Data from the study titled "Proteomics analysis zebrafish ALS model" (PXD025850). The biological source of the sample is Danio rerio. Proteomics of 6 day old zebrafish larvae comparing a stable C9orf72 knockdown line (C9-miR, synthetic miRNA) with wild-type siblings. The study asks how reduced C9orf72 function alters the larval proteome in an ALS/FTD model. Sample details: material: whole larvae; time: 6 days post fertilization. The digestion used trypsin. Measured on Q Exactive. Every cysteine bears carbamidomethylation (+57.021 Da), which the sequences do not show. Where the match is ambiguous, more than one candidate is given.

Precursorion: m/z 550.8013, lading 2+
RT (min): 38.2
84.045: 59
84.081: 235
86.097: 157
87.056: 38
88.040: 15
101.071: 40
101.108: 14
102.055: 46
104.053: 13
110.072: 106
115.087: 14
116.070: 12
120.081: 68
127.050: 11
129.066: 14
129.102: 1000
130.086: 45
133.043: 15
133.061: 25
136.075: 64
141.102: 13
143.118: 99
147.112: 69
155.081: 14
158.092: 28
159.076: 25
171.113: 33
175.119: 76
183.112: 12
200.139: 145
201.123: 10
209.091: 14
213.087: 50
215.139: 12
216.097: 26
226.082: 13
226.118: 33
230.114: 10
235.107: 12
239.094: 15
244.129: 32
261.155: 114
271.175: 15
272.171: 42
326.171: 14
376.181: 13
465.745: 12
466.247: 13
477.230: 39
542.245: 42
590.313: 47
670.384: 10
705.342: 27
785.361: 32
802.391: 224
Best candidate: VAKPDITDNK (confidence 99%)
Mods: none | Monoisotopic mass: 1099.5873 Da | Protein: Filamin-A isoform X1 (flna, A0A8M3AYA1) | Position in protein: 1721-1730 | Observed mass: 1099.588 Da | Order taken from the database: V1-A2
Labelled peaks: immonium K-NH3 84.081, immonium L/I 86.097, immonium N 87.056, immonium D 88.040, immonium K 101.108, y1-H2O 129.102, y1-NH3 130.086, a2 143.118, y1 147.112, b2 171.113, y2-NH3 244.129, y2 261.155, internal PDI 326.171, y3 376.181, y8 2+ 465.745, y8 2+ 13C 466.247, y4 477.230, internal PDITD 542.245, y5 590.313, y6 705.342, y7-NH3 785.361, y7 802.391